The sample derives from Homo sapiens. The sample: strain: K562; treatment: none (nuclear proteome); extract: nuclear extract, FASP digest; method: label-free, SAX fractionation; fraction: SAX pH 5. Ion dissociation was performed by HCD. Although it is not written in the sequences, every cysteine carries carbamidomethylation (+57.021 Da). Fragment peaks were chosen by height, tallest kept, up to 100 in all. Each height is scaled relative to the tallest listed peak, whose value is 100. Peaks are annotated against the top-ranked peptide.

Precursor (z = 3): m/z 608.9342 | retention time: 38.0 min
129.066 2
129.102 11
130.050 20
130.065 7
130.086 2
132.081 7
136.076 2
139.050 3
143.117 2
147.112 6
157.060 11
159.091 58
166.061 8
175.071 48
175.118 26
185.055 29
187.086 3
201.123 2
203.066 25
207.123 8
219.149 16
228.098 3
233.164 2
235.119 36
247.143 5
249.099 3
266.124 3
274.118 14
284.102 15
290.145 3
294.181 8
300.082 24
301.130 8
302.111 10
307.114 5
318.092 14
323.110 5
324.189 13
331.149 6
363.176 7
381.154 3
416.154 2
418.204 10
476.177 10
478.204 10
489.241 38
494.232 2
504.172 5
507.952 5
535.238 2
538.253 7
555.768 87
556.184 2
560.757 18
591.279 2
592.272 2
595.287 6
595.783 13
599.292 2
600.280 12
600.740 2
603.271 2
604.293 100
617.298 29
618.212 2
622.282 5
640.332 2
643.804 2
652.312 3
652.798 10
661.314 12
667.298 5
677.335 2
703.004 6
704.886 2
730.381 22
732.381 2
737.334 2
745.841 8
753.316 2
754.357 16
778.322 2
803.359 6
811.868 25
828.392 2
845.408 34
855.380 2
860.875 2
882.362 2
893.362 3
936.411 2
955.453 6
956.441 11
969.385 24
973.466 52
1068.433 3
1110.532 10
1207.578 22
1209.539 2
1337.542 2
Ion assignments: 175.118 y1+ +R, 290.145 y2+ +D, 418.204 y3+ +Q, 489.241 y4+ +A, 617.298 y5+ +Q, 730.381 y6+ +L, 845.408 y7+ +D, 973.466 y8+ +Q, 1110.532 y9+ +H, 555.768 y9++, 1207.578 y10+ +P, 604.293 y10++, 661.314 y11++ +N, 754.357 y12++ +W, 811.868 y13++ +D, 855.380 y14++ +S, 203.066 b2+ +DS, 318.092 b3+ +D, 504.172 b4+ +W, 618.212 b5+ +N, 599.292 y5-H2O+, 955.453 y8-H2O+, 956.441 y8-NH3+, 595.287 y10-H2O++, 595.783 y10-NH3++, 652.312 y11-H2O++, 652.798 y11-NH3++, 745.841 y12-NH3++, 803.359 y13-NH3++, 185.055 b2-H2O+, 300.082 b3-H2O+, 175.071 a2+, 476.177 a4+, 207.123 int PH-CO, 235.119 int PH, 266.124 int HQ, 274.118 int DW-CO, 301.130 int WN, 302.111 int DW, 363.176 int PHQ, 381.154 int HQD, 416.154 int DWN, 478.204 int PHQD, 494.232 int HQDL, 535.238 int WNPH, 159.091 imm(W)
Rank 1: DSDWNPHQDLQAQDR
Reliability: 0.99
Could also be: none
Modified residues: none; Formula: C75H109N25O29; Calculated monoisotopic mass: 1823.7823 Da; Explained intensity: 75%; Backbone bonds with an ion: 14 of 14